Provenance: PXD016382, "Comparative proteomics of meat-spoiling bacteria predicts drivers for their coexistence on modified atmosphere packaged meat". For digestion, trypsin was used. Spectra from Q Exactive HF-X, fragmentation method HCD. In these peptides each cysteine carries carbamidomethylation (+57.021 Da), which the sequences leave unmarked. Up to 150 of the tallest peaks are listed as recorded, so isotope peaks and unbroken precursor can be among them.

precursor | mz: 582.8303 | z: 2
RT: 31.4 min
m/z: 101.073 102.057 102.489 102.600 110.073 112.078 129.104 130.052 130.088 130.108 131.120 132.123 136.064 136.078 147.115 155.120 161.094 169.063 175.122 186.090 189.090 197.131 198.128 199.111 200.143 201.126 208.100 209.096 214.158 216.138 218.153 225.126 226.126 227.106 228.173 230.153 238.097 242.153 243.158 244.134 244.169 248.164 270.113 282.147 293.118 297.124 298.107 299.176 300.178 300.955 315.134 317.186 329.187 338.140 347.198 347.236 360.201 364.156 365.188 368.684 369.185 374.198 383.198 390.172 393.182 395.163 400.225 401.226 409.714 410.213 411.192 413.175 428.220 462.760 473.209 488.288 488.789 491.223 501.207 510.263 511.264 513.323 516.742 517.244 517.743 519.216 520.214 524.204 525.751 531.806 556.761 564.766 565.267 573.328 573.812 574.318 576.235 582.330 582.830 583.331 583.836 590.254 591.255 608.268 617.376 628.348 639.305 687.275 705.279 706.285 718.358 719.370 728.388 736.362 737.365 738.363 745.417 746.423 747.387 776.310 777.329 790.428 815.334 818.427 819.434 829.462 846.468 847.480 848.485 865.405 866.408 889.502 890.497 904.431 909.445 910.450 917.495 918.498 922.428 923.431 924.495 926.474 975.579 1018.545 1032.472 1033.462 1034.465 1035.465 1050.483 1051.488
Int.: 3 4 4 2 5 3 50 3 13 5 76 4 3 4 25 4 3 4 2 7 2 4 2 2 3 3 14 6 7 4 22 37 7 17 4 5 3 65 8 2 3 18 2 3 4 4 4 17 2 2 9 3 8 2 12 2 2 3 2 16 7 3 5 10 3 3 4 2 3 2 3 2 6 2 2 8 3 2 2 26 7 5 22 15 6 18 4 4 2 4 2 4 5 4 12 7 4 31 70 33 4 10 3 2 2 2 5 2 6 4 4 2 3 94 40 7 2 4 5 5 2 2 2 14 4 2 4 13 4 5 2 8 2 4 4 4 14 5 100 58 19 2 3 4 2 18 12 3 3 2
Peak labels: y1 = 147.115; y2 = 248.164; y3 = 347.236; b6 = 747.387; b6²⁺ = 374.198; b7 = 818.427; b7²⁺ = 409.714; b8 = 917.495; b9 = 1018.545; y1-H2O = 129.104; y1-NH3 = 130.088; y2-H2O = 230.153; a7 = 790.428; a8 = 889.502; parent²⁺ = 582.830; imm E = 102.057; y1-H2O iso1 = 130.108; b7²⁺ iso1 = 410.213; parent²⁺ iso1 = 583.331; parent²⁺ iso2 = 583.836; b7 iso1 = 819.434; b8 iso1 = 918.498
Match: FRSENLAVTK (confidence 0.90)
Mods: none
Theoretical neutral mass: 1163.6299 Da
Precursor error: +13.9 ppm
Explained intensity: 20%
Backbone bonds with an ion: 4 of 9
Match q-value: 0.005
Protein: DNA-directed RNA polymerase subunit beta (rpoB, A0A1D2JV75)
Location: 594-603
Species: Brochothrix thermosphacta
Residues whose order the peaks leave open: F1-L6